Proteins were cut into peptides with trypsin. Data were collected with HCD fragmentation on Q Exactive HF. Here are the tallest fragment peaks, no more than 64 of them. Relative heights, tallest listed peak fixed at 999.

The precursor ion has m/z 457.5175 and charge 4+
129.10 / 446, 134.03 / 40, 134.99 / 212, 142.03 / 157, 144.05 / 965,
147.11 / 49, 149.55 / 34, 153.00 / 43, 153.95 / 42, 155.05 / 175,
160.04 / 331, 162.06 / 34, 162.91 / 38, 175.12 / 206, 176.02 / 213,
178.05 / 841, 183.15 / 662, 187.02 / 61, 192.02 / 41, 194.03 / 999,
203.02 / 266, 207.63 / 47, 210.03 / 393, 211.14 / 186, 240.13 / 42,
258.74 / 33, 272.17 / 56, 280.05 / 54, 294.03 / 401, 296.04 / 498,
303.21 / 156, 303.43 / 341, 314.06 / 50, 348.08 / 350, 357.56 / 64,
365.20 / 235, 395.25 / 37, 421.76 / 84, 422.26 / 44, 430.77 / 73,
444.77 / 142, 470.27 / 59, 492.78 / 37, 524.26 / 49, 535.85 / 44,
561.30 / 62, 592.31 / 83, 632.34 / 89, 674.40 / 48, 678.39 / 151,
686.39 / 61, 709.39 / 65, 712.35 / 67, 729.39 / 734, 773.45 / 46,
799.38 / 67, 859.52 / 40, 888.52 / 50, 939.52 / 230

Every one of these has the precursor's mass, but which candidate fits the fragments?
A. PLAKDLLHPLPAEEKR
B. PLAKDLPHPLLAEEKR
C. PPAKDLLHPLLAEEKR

(A)

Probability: 0.99
Peaks accounted for: 175.12 y1 +R, 303.21 y2 +K, 561.30 y4 +EE, 632.34 y5 +A, 729.39 y6 +P, 365.20 y6^2, 939.52 y8 +PL, 470.27 y8^2, 709.39 y12^2, 773.45 y13^2 +K, 211.14 b2 +PL, 888.52 b8, 444.77 b8^2, 207.63 y3-H2O^2, 712.35 y6-NH3, 183.15 a2